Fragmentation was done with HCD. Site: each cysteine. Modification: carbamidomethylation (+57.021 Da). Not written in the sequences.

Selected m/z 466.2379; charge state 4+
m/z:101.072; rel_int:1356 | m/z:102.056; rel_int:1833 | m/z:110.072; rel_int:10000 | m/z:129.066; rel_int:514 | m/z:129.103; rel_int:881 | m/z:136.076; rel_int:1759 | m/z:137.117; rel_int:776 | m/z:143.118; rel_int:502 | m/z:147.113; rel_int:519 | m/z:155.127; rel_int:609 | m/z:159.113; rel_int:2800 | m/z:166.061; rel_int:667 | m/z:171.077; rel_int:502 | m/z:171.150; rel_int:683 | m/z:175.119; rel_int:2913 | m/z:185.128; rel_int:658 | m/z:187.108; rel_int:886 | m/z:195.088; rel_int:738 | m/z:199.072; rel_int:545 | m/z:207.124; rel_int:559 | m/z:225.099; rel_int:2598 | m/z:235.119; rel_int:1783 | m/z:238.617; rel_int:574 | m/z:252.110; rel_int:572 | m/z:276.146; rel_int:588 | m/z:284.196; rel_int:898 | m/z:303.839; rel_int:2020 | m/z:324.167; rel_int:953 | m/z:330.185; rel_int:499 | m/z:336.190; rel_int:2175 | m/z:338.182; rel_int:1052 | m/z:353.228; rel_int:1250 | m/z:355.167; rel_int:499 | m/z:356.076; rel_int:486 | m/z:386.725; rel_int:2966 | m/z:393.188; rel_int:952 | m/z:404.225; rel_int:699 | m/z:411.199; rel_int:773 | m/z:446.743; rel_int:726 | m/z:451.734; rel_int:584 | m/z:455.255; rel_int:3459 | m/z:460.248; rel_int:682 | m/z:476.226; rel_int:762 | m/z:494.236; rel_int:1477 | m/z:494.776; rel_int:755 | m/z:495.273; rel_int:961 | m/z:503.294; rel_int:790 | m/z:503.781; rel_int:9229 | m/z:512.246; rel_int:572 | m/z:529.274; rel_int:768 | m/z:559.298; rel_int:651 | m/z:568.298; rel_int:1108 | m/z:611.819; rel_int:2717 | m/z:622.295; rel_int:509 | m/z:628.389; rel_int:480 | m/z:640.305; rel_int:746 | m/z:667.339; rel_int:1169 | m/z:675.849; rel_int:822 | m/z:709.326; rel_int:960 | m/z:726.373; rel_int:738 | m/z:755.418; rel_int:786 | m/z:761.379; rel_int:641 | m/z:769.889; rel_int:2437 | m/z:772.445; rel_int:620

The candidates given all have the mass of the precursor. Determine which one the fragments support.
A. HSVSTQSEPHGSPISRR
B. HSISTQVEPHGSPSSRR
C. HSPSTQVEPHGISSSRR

The peptide is HSVSTQSEPHGSPISRR (A).

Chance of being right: 0.99
Ions assigned:
101.072 → immonium Q
102.056 → immonium E
110.072 → immonium H
159.113 → SV-CO internal
175.119 → y1
187.108 → SV internal
195.088 → HG internal
207.124 → PH-CO internal
225.099 → b2
235.119 → PH internal
303.839 → y8+++
324.167 → b3
336.190 → y9+++
355.167 → b7-H2O++
386.725 → y7++
393.188 → b4-H2O
411.199 → b4
446.743 → y8-NH3++
455.255 → y8++
476.226 → PHGSP internal
494.236 → b5-H2O
494.776 → y9-H2O++
495.273 → y9-NH3++
503.781 → y9++
512.246 → b5
559.298 → y10-H2O++
568.298 → y10++
611.819 → y11++
622.295 → b6-H2O
628.389 → y5
640.305 → b6
667.339 → y12-NH3++
675.849 → y12++
709.326 → b7-H2O
726.373 → y13++
755.418 → y7-NH3
761.379 → y14-NH3++
769.889 → y14++
772.445 → y7